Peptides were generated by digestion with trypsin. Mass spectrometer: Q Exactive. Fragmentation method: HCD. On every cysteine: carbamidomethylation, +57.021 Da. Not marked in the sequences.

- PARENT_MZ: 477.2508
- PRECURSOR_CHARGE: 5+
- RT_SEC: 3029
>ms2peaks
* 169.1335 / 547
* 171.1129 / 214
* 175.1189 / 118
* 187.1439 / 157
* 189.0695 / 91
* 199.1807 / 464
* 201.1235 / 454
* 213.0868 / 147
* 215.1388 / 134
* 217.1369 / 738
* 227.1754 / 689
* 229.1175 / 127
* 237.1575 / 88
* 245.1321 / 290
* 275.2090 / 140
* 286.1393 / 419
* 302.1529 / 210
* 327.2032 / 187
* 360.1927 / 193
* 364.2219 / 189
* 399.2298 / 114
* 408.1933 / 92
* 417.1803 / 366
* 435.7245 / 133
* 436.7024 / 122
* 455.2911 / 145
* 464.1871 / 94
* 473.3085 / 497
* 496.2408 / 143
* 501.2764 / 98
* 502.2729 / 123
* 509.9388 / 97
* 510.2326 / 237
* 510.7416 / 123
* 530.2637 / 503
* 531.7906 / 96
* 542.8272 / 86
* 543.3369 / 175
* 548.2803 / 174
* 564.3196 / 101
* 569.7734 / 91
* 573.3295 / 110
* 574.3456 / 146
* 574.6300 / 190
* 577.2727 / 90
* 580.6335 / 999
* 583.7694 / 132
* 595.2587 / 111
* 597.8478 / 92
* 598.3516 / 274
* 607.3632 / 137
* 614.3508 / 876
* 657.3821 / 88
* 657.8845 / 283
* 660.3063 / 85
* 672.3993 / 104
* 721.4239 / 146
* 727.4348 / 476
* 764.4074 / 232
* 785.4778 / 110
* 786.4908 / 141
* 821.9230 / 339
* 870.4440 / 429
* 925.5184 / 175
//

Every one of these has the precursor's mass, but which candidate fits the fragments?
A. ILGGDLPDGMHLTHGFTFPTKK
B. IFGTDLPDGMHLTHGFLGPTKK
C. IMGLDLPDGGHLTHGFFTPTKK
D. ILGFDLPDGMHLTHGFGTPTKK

Result: C, IMGLDLPDGGHLTHGFFTPTKK.

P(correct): 99%
Identified fragments:
| m/z | ion |
|---|---|
| 217.1369 | a2 |
| 237.1575 | y4++ |
| 245.1321 | b2 |
| 275.2090 | y2 |
| 286.1393 | GLD internal |
| 302.1529 | b3 |
| 327.2032 | PTK internal |
| 417.1803 | MGLD internal |
| 464.1871 | PDGGH internal |
| 473.3085 | y4 |
| 502.2729 | a5 |
| 509.9388 | y14+++ |
| 530.2637 | b5 |
| 531.7906 | y9++ |
| 548.2803 | y15+++ |
| 577.2727 | PDGGHL internal |
| 580.6335 | y16+++ |
| 721.4239 | y6 |
| 764.4074 | y14++ |
| 821.9230 | y15++ |
| 870.4440 | y16++ |
| 925.5184 | y8 |